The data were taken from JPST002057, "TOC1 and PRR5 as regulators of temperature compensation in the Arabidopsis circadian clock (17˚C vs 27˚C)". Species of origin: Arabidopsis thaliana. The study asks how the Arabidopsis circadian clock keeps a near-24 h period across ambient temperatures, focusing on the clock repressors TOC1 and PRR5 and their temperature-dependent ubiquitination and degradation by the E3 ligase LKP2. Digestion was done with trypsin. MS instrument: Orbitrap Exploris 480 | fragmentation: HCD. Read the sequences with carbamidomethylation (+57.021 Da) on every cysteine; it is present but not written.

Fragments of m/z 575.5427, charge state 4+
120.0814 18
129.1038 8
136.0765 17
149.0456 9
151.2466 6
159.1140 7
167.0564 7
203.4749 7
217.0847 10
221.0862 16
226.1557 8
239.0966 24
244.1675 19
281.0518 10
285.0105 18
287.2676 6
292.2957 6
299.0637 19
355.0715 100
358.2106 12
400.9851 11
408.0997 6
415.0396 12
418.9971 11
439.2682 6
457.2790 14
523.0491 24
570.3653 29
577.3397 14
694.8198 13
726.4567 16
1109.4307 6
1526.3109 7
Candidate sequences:
#1 RKDGVFMYFEDNAGVIVNPK, 90%
Modifications: none; Formula: C104H159N27O30S; Precursor error: -2.2 ppm; Matched intensity: 32%; Bond coverage: 6 of 19; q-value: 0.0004; Observed mass: 2298.142 Da; Residues whose order the peaks leave open: R1-D11, N12-A13, G14-V15, P19-K20
Peak annotations: 244.1675 y2, 358.2106 y3, 457.2790 y4, 570.3653 y5, 726.4567 y7, 694.8198 b11++, 129.1038 y1-H2O, 226.1557 y2-H2O, 439.2682 y4-H2O, 120.0814 imm(F), 136.0765 imm(Y)